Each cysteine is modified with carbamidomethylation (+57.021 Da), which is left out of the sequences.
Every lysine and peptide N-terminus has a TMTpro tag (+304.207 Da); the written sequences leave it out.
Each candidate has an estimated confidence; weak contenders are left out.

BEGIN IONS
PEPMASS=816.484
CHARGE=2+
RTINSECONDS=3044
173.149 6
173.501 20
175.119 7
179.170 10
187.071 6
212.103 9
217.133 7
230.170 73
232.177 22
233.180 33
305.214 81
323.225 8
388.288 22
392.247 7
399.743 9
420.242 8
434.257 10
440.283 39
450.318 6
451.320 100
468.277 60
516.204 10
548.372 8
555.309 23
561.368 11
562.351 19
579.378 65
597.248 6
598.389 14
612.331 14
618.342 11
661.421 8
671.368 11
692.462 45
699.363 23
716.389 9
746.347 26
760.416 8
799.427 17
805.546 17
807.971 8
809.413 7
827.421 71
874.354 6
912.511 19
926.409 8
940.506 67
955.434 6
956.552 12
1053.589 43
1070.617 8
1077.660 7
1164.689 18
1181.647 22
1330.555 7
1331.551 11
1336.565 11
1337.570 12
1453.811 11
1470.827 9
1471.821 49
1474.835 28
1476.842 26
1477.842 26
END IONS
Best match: YSGSQLLQK
Probability: 0.99
PTMs: only the fixed ones
Formula: C61[13C]14H124N14[15N]4O21
Share of listed intensity explained: 57%
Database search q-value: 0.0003
Protein: Voltage-dependent calcium channel subunit alpha-2/delta-3 (Cacna2d3, Q8CFG5)
Observed mass: 1630.953 Da
Peak annotations: cleaved tag (305.214) | a(1) (440.283) | y(1) (451.320) | b(1) (468.277) | b(2) (555.309) | y(2)-18 (561.368) | y(2)-17 (562.351) | y(2) (579.378) | b(3) (612.331) | a(4) (671.368) | y(3) (692.462) | b(4) (699.363) | a(5) (799.427) | y(4) (805.546) | parent-17^2 (807.971) | b(5)-18 (809.413) | b(5) (827.421) | a(6) (912.511) | b(6) (940.506) | b(7) (1053.589) | y(7) (1077.660) | y(8) (1164.689) | b(8) (1181.647)

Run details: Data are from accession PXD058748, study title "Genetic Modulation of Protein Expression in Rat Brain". This sample is of Rattus norvegicus origin. Recorded for this sample: material: whole brain. Enzymatic digestion was performed using trypsin. Which instrument and fragmentation? Orbitrap Fusion and HCD.